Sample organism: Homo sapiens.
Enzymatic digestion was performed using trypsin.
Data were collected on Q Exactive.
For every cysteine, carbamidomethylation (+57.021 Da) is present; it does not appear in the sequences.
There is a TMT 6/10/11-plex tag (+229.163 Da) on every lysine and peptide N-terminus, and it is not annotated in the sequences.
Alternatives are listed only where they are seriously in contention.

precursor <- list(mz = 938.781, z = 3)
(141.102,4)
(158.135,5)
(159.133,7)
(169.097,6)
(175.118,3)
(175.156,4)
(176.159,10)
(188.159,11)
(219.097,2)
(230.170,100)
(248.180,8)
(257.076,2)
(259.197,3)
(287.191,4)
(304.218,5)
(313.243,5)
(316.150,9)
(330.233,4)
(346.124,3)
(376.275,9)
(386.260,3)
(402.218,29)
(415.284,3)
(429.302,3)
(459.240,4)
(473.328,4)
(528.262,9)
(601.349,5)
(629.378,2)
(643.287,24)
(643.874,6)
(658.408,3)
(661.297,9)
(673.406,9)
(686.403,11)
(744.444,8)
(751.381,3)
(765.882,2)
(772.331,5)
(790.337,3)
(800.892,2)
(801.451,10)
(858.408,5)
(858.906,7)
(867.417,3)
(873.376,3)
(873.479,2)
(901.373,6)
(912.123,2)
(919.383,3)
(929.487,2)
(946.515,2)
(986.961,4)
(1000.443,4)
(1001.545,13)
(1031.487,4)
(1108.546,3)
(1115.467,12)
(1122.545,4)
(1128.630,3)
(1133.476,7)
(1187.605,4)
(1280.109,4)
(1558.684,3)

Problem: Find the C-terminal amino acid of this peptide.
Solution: Glutamate, E.

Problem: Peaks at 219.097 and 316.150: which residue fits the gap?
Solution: A residue mass of 97.053, that of proline (P), matches the observed gap of 97.053.

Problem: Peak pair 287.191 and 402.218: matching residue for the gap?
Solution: Spacing 115.027 -> aspartate (D), residue mass 115.027.

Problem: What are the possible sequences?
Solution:
1. GDGS[Phospho]DEEVDGKADGAEAKPAE (0.99)

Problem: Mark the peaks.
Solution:
| m/z | ion |
|---|---|
| 219.10 | y2 |
| 316.15 | y3 |
| 673.41 | y4 |
| 744.44 | y5 |
| 873.48 | y6 |
| 1001.55 | y8 |
| 1187.61 | y10 |
| 801.45 | y12^2 |
| 287.19 | b1 |
| 402.22 | b2 |
| 459.24 | b3 |
| 528.26 | b4-98 |
| 643.29 | b5-98 |
| 772.33 | b6-98 |
| 901.37 | b7-98 |
| 1000.44 | b8-98 |
| 1115.47 | b9-98 |
| 800.89 | b12-98^2 |
| 858.41 | b13-98^2 |
| 986.96 | b16-98^2 |
| 259.20 | a1 |
| 601.35 | internal-DGKA |
| 629.38 | internal-VDGK |
| 230.17 | whole tag |
| 858.91 | b13-98^2 M+1 |

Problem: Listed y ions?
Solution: y2, y3, y4, y5, y6, y8, y10 and y12.

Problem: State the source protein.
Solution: Myosin-9 (MYH9, P35579), residues 1940 to 1960.

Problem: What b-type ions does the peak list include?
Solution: b1, b2 and b3.

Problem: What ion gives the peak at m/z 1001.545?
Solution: m/z: 1001.545 | Ion: y8 | Description: the last 8 residues (GAEAKPAE), charge 1+